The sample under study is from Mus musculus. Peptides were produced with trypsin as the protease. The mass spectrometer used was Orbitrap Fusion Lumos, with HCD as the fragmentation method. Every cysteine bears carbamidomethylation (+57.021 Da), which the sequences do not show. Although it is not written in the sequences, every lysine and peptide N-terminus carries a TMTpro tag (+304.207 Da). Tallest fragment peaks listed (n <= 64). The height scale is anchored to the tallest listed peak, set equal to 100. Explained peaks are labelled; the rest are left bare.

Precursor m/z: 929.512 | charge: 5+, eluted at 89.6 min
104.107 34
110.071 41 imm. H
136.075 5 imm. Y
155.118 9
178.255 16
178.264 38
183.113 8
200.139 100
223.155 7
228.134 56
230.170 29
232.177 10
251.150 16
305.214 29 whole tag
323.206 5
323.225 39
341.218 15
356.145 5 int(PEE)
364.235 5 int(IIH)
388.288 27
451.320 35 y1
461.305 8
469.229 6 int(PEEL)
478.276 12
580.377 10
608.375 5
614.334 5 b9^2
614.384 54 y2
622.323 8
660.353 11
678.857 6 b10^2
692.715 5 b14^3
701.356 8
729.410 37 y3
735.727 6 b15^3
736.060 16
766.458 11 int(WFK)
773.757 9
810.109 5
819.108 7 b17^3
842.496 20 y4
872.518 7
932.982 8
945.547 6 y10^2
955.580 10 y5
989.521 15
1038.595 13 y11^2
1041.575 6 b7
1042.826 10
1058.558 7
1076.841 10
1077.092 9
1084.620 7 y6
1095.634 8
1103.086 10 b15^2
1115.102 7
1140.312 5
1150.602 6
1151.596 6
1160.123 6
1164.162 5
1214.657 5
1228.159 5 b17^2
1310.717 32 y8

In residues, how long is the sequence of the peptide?
Residue count: 29.

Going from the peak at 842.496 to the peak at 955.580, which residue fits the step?
A residue mass of 113.084, that of leucine or isoleucine (L/I), matches the observed gap of 113.084.

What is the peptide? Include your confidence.
NIIHGSDSVESAEKEIHLWFKPEELIDYK, strong, 90%

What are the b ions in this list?
b7, b9, b10, b14, b15 and b17.

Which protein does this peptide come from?
Nucleoside diphosphate kinase B (Nme2, Q01768), residues 115 to 143; number of other genes with the same peptide: 1.